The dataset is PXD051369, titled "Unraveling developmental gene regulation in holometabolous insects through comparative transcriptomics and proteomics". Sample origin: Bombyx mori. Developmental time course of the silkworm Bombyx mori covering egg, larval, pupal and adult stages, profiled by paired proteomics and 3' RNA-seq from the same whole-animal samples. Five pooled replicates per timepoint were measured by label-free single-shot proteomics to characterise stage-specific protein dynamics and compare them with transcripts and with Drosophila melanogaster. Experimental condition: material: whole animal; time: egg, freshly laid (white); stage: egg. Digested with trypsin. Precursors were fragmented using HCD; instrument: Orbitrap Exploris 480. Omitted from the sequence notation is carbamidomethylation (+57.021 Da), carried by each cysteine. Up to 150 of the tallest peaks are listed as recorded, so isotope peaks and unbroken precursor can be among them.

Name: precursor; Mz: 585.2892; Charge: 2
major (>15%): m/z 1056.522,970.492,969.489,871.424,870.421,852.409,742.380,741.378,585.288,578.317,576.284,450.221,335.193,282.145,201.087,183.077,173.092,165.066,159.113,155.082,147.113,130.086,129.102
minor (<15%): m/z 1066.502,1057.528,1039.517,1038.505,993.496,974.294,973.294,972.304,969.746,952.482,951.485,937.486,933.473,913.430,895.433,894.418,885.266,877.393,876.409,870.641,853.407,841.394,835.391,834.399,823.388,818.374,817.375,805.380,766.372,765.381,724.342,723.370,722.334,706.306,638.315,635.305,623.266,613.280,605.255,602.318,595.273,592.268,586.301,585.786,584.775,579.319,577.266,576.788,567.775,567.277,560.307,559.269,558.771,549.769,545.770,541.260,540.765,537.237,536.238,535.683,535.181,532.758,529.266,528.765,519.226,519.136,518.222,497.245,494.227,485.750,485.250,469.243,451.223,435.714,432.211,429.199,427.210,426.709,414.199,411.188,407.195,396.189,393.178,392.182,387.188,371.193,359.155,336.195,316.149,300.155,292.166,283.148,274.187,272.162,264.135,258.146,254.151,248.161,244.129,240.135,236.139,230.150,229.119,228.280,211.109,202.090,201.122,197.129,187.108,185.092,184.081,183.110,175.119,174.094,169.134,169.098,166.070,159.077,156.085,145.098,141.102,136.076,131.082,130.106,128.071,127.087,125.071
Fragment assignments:
* 870.421 = y7
* 183.077 = b2-H2O
* 741.378 = y6
* 969.489 = y8
* 201.087 = b2
* 173.092 = a2
* 129.102 = y1-H2O
* 970.492 = y8 iso1
* 450.221 = y4
* 871.424 = y7 iso1
* 282.145 = b3-H2O
* 159.113 = internal-SV-CO
* 147.113 = y1
* 578.317 = y5
* 585.288 = precursor(2+)
* 335.193 = y3
* 852.409 = y7-H2O
* 1056.522 = y9
* 576.284 = precursor-H2O(2+)
* 742.380 = y6 iso1
* 130.086 = y1-NH3
* 187.108 = internal-SV
* 485.250 = y8(2+)
* 1057.528 = y9 iso1
* 426.709 = y7-H2O(2+)
* 585.786 = precursor(2+) iso1
* 429.199 = b4
* 576.788 = precursor-H2O(2+) iso1
* 853.407 = y7-H2O iso1
* 229.119 = internal-VE
* 528.765 = y9(2+)
* 201.122 = internal-VE-CO
* 292.166 = internal-YK
* 723.370 = y6-H2O
* 136.076 = imm Y
* 300.155 = b3
* 951.485 = y8-H2O
* 316.149 = internal-SVE
* 248.161 = y2
* 529.266 = y9(2+) iso1
* 485.750 = y8(2+) iso1
* 184.081 = b2-H2O iso1
* 427.210 = y7-H2O(2+) iso1
* 536.238 = internal-EYKD
* 411.188 = b4-H2O
* 579.319 = y5 iso1
* 560.307 = y5-H2O
* 435.714 = y7(2+)
* 407.195 = internal-YKD
* 835.391 = b7
* 1038.505 = y9-H2O
* 432.211 = y4-H2O
* 451.223 = y4 iso1
* 817.375 = b7-H2O
* 283.148 = b3-H2O iso1
* 272.162 = a3
* 202.090 = b2 iso1
* 169.098 = internal-SV-H2O
* 371.193 = y6(2+)
* 952.482 = y8-H2O iso1
* 494.227 = internal-YKDS
* 818.374 = b7-H2O iso1
* 230.150 = y2-H2O
* 392.182 = internal-VEY
* 537.237 = internal-EYKD iso1
* 174.094 = a2 iso1
* 336.195 = y3 iso1
* 244.129 = internal-KD
* 592.268 = b5
* 130.106 = y1-H2O iso1
* 1039.517 = y9-H2O iso1
* 211.109 = internal-VE-H2O
Peptide: (+42.01)-ASVEYKDSTK, probability 0.85; or anything else, probability 0.15
Mods: acetylation on the N-terminus; Calculated monoisotopic mass: 1168.5612 Da; Mass error: +2.3 ppm; Share of listed intensity explained: 77%; Cleavages seen: 9 of 9; Protein match: Vitellogenin (A0A8R2M827); Organism: Bombyx mori; Order not shown by the fragments: none